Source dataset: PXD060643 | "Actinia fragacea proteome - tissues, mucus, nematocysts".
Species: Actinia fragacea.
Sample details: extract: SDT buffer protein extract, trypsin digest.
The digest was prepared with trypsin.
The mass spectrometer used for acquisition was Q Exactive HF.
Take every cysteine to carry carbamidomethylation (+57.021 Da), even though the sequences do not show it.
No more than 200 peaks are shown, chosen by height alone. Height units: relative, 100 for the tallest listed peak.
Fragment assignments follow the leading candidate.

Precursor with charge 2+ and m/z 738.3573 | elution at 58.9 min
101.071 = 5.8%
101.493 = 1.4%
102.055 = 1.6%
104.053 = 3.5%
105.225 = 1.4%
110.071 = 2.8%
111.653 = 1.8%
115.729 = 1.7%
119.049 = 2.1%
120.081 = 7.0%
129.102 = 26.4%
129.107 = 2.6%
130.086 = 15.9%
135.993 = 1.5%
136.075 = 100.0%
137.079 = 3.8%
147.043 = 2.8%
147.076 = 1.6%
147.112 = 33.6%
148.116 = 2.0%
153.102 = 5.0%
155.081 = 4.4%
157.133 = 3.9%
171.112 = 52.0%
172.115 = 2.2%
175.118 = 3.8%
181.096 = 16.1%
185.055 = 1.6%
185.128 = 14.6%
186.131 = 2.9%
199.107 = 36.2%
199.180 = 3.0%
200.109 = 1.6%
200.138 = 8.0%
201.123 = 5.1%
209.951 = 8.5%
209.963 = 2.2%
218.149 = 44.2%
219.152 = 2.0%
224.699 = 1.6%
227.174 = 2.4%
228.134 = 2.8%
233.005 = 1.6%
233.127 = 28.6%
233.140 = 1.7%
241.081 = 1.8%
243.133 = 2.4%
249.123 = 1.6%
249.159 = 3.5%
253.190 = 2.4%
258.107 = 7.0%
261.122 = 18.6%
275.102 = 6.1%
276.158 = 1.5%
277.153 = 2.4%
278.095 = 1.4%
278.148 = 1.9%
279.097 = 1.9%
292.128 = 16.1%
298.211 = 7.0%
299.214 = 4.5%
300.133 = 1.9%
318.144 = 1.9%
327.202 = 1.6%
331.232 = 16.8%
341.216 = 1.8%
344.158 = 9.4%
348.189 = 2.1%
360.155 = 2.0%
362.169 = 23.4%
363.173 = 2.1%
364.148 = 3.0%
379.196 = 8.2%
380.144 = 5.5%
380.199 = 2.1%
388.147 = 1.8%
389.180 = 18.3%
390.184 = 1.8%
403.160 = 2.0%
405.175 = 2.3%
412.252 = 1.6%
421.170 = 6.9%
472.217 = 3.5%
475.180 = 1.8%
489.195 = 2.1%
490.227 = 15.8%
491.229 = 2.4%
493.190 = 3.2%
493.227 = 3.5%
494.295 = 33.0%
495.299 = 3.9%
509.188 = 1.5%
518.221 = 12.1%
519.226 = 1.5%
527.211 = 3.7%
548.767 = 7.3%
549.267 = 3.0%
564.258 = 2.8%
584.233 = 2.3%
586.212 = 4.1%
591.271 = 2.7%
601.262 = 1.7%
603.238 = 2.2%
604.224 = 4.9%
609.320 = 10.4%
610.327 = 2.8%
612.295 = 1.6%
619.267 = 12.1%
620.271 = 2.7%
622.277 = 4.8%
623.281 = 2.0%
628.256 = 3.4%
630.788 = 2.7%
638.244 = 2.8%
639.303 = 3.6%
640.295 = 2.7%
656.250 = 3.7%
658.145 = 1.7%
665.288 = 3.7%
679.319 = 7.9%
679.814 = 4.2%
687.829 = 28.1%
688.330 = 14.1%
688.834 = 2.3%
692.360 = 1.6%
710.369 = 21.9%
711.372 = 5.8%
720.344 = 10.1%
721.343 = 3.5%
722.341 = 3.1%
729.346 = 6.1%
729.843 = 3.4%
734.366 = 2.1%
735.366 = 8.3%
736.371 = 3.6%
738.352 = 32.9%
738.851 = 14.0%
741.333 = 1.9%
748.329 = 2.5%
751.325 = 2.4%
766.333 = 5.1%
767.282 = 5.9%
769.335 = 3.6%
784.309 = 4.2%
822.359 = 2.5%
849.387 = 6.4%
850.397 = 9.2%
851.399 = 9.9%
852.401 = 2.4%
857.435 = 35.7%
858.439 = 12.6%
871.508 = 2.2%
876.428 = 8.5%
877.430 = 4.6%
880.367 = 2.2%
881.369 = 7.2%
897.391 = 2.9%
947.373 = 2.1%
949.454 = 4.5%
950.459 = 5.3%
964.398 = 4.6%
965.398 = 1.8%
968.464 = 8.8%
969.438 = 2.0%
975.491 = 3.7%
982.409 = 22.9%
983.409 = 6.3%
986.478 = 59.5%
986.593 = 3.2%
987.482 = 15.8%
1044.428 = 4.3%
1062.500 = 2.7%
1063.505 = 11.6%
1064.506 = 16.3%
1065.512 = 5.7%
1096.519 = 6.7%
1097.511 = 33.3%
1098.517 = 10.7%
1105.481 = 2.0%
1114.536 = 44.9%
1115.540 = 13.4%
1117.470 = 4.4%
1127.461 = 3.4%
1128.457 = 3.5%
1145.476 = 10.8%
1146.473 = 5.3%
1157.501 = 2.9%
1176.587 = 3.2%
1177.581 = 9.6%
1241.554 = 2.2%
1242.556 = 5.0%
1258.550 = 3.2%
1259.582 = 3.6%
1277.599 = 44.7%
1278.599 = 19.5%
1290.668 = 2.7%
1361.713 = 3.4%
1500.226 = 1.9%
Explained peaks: Q immonium = 101.071 | E immonium = 102.055 | F immonium = 120.081 | y1-H2O = 129.102 | y1-NH3 = 130.086 | Y immonium = 136.075 | Y immonium isotope = 137.079 | y1 = 147.112 | y1 isotope = 148.116 | internal LA-CO = 157.133 | a2 = 171.112 | a2 isotope = 172.115 | b2-H2O = 181.096 | internal LA = 185.128 | internal LA isotope = 186.131 | b2 = 199.107 | b2 isotope = 200.109 | y2-H2O = 200.138 | y2-NH3 = 201.123 | y2 = 218.149 | y2 isotope = 219.152 | internal PY-CO = 233.127 | internal FT = 249.123 | internal YL-CO = 249.159 | internal QE = 258.107 | internal PY = 261.122 | internal YL = 277.153 | internal DY = 279.097 | internal YQ = 292.128 | y3 = 331.232 | b3-H2O = 344.158 | internal YLA = 348.189 | b3 = 362.169 | b3 isotope = 363.173 | internal FTD = 364.148 | internal TDY = 380.144 | internal PYQ = 389.180 | internal PYQ isotope = 390.184 | internal YQE-H2O = 403.160 | internal QEF = 405.175 | internal YQE = 421.170 | b4-H2O = 472.217 | b4 = 490.227 | b4 isotope = 491.229 | internal EFTD = 493.190 | internal TDYL = 493.227 | y4 = 494.295 | y4 isotope = 495.299 | internal PYQE = 518.221 | internal PYQE isotope = 519.226 | internal FTDY = 527.211 | y9-H2O²⁺ = 548.767 | y9-H2O²⁺ isotope = 549.267 | a5 = 591.271 | b5-H2O = 601.262 | y5 = 609.320 | y5 isotope = 610.327 | b5 = 619.267 | b5 isotope = 620.271 | y10-NH3²⁺ = 630.788 | y10²⁺ = 639.303 | internal PYQEF = 665.288 | y11-NH3²⁺ = 679.319 | y11-NH3²⁺ isotope = 679.814 | y11²⁺ = 687.829 | y11²⁺ isotope = 688.330 | y11²⁺ 2nd isotope = 688.834 | y6-H2O = 692.360 | y6 = 710.369 | y6 isotope = 711.372 | prec-H2O²⁺ = 729.346 | prec-H2O²⁺ isotope = 729.843 | prec²⁺ = 738.352 | prec²⁺ isotope = 738.851 | b6-H2O = 748.329 | b6 = 766.333 | y7 = 857.435 | y7 isotope = 858.439 | b8-H2O = 964.398 | b8-H2O isotope = 965.398 | y8-H2O = 968.464 | b8 = 982.409 | b8 isotope = 983.409 | y8 = 986.478 | y8 isotope = 987.482 | y9-H2O = 1096.519 | y9-NH3 = 1097.511 | y9-NH3 isotope = 1098.517 | y9 = 1114.536 | y9 isotope = 1115.540 | b9-H2O = 1127.461 | b9-H2O isotope = 1128.457 | b9 = 1145.476 | b9 isotope = 1146.473 | b10 = 1258.550 | y10-H2O = 1259.582 | y10 = 1277.599 | y10 isotope = 1278.599
Interpretation: TPYQEFTDYLAK
Reliability: 99%
Modifications: none; Elemental formula: C69H98N14O22; Matched intensity: 77%; Cleavages seen: 11 of 11; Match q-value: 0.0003; From protein: Small ribosomal subunit protein uS5 (LOC116291172, A0A6P8HCJ6); Observed mass: 1474.700 Da; Order not fixed by the main ion series: none